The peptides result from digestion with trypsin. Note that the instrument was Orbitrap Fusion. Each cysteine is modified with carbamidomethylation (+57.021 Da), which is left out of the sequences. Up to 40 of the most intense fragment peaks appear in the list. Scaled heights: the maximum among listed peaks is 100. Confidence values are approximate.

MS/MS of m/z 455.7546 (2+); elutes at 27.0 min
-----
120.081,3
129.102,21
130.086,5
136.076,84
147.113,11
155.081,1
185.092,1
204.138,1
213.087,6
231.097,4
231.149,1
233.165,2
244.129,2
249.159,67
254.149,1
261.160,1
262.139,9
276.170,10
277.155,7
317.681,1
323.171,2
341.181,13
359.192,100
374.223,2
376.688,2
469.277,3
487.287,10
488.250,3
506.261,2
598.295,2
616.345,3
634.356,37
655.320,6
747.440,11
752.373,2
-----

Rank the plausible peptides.
YIFKPDK
P(correct): 0.99
Other candidates: none

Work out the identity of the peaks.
{"120.081": "imm(F)", "129.102": "y1-H2O", "130.086": "y1-NH3", "136.076": "imm(Y)", "147.113": "y1", "185.092": "internal PD-CO", "213.087": "internal PD", "233.165": "internal IF-CO", "244.129": "y2-H2O", "249.159": "a2", "261.160": "internal IF", "262.139": "y2", "276.170": "internal FK", "277.155": "b2", "317.681": "y5^2", "341.181": "y3-H2O", "359.192": "y3", "374.223": "y6^2", "469.277": "y4-H2O", "487.287": "y4", "488.250": "internal FKPD", "616.345": "y5-H2O", "634.356": "y5", "747.440": "y6"}